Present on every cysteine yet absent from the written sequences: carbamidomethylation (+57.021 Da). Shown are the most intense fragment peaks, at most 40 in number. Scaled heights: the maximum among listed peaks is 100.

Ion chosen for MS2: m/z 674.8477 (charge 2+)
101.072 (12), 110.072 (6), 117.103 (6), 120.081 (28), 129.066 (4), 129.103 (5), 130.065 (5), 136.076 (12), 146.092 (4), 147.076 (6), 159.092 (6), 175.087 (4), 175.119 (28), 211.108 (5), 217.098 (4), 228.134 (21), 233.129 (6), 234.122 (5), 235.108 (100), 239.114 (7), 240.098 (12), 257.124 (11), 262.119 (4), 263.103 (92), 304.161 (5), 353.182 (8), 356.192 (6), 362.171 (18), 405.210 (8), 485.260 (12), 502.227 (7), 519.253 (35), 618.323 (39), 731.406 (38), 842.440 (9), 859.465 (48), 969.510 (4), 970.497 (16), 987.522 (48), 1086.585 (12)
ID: DFVQQLVNTER (99%)
Modified residues: none
Theoretical neutral mass: 1347.6783 Da
Mass error: +1.9 ppm
Explained intensity: 84%
Order not shown by the fragments: D1-F2
Fragment ions: 235.108 a2; 263.103 b2; 987.522 y8; 859.465 y7; 618.323 y5; 731.406 y6; 519.253 y4; 120.081 imm. F; 175.119 y1; 228.134 internal VQ; 362.171 b3; 970.497 y8-NH3; 1086.585 y9; 485.260 y8-H2O++; 101.072 imm. Q; 257.124 internal QQ; 842.440 y7-NH3; 405.210 y3; 502.227 y4-NH3; 356.192 internal VQQ; 304.161 y2; 969.510 y8-H2O

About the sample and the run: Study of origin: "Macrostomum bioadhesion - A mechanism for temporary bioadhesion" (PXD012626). Sample organism: Macrostomum lignano. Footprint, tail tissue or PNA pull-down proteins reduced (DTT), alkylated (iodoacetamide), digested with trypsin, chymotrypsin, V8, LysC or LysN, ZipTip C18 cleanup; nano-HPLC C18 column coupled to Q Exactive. Recorded for this sample: strain: DV1; material: tail tissue; extract: deglycosylated. Proteolysis was carried out with trypsin. Instrument used: Q Exactive. Fragmentation used: HCD.